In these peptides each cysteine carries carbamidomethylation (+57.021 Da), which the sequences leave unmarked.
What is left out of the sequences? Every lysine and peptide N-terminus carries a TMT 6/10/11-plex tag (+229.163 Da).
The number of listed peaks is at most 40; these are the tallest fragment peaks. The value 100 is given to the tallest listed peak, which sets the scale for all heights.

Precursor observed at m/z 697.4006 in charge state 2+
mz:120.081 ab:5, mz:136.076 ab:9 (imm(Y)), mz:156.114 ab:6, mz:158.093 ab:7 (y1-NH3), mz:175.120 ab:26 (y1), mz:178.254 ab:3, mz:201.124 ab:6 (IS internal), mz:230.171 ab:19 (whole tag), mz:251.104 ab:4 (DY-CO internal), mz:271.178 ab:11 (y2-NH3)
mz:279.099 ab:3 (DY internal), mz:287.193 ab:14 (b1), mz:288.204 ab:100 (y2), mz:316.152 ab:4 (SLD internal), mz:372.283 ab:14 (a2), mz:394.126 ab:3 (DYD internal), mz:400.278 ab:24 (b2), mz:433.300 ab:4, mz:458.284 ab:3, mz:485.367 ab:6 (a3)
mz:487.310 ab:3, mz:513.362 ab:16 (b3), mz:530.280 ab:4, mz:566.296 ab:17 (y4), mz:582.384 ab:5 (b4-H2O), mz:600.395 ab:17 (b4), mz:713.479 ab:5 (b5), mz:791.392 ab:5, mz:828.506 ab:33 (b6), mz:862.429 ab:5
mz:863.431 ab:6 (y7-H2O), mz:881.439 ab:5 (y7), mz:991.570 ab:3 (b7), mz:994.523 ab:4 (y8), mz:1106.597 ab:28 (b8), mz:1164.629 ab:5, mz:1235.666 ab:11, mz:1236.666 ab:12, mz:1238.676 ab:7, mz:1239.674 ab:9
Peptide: GLISLDYDLR
Chance of being right: 99%
Mods: only the fixed ones | Precursor error: +3.6 ppm | Protein: Uncharacterized protein (Dhaf_0742, B8FW20) | Protein positions: 116-125

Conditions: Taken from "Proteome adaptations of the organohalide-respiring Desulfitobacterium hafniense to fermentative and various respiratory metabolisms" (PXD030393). The material is from Desulfitobacterium hafniense DCB-2. Recorded for this sample: strain: DCB-2; material: cells; extract: OFF-Gel peptide fraction; fraction: 01. The digesting enzyme was trypsin. Spectra from Orbitrap Fusion Lumos, fragmentation method HCD.